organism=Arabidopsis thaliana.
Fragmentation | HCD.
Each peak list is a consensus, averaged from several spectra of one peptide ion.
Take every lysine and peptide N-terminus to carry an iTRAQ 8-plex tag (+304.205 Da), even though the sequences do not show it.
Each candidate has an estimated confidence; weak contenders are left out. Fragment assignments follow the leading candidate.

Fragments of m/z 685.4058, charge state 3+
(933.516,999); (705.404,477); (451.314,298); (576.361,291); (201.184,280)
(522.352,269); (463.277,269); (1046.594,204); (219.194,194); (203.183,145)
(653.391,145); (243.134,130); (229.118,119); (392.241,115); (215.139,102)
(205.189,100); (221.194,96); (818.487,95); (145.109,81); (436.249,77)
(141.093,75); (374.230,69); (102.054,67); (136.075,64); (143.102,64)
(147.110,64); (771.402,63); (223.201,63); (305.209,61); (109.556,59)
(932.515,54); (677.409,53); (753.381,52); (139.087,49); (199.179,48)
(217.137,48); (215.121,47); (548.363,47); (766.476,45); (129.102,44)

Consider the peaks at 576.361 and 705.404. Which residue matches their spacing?
That is a gap of 129.043, so it matches glutamate (E) (residue mass 129.043).

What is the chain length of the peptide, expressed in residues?
13 residues long.

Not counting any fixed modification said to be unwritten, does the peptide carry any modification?
None.

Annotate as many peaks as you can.
451.314,y1 +K
522.352,y2 +A
653.391,y3 +M
766.476,y4 +I
392.241,b1 +S
463.277,b2 +A
576.361,b3 +L
705.404,b4 +E
818.487,b5 +L
933.516,b6 +D
1046.594,b7 +L
548.363,a3
677.409,a4
215.139,int LE-CO
229.118,int LD
243.134,int LE
102.054,imm(E)
305.209,whole tag

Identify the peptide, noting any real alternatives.
SALELDLLEIMAK
Match probability: 0.99

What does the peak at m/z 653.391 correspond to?
m/z: 653.391 | Ion: y3 | Description: the last 3 residues (MAK), charge 1+